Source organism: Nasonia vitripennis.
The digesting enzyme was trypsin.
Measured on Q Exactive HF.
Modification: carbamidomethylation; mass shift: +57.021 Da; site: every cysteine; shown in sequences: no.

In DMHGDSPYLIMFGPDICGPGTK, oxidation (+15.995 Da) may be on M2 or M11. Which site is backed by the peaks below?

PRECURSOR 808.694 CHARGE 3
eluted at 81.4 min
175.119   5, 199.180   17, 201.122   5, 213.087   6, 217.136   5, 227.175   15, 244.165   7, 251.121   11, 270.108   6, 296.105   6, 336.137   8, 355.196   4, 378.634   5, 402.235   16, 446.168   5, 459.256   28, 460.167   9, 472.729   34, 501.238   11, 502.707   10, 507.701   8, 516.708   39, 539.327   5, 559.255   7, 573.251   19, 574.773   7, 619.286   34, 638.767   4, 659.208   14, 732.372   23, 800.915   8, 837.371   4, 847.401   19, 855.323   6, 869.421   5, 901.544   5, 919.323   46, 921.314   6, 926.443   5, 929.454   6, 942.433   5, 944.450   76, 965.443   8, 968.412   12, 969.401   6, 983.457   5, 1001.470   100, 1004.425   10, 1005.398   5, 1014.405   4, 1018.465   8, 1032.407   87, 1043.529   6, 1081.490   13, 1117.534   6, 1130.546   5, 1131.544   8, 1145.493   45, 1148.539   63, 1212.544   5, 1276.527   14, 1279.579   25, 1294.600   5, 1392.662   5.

Take b8+ at 919.323, b9+ at 1032.407 and b10+ at 1145.493: this evidence fits M2 and not M11. site: M2 | peptide: DM(ox)HGDSPYLIMFGPDICGPGTK.

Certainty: 99%
Interpreted peaks: y10+ at 1001.470, b9+ at 1032.407, y9+ at 944.450, y11+ at 1148.539, b8+ at 919.323, b10+ at 1145.493, b9++ at 516.708, y6+ at 619.286, y9++ at 472.729, y5+ at 459.256, y12+ at 1279.579, y7+ at 732.372, b10++ at 573.251, y8+ at 847.401, int. LI-CO at 199.180, y4+ at 402.235, int. LI at 227.175, b11+ at 1276.527, b6+ at 659.208, b10-CH4SO+ at 1081.490, b9-CH4SO+ at 968.412, y10++ at 501.238, b8++ at 460.167, int. MFG at 336.137, b9-H2O++ at 507.701, y11++ at 574.773, int. PD at 213.087, int. GPD at 270.108, b8-CH4SO+ at 855.323, y10-H2O+ at 983.457, y13+ at 1392.662, b7++ at 378.634, y9-H2O+ at 926.443, int. DICG at 446.168, b11++ at 638.767, b9-H2O+ at 1014.405